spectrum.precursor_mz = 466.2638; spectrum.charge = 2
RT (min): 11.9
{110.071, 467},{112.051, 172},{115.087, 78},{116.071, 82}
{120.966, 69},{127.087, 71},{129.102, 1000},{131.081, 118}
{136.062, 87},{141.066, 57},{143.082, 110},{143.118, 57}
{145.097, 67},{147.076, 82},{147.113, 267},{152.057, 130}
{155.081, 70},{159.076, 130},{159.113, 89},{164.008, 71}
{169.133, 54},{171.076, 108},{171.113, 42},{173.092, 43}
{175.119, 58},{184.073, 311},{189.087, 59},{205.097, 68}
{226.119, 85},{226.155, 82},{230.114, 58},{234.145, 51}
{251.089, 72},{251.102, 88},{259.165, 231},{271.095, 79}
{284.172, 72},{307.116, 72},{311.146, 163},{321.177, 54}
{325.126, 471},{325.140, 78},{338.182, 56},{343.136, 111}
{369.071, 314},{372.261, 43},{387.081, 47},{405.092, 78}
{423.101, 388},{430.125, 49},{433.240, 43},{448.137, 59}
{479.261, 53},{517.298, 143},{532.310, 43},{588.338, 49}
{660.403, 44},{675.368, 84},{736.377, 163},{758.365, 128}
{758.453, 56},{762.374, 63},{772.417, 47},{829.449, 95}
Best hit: KQSAPVSSK
Est. probability: 0.90
PTMs: none | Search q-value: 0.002 | Organism: Homo sapiens | Measured neutral mass: 930.513 Da | Order not fixed by the main ion series: K1-Q2, P5-V6
Peak identities: {"y1-H2O": 129.102, "y1": 147.113, "y2": 234.145, "y3": 321.177, "y5": 517.298, "y6": 588.338, "y7": 675.368}

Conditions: This sample is of Homo sapiens origin. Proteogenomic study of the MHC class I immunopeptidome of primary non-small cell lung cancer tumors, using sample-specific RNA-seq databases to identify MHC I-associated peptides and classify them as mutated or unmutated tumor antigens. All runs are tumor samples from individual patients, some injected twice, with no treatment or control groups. Sample details: material: lung tumor tissue; clinical group: non-small cell lung carcinoma; extract: MHC class I immunoprecipitation (W6/32), eluted peptides. The samples were not digested with a protease. Run on orbitrap.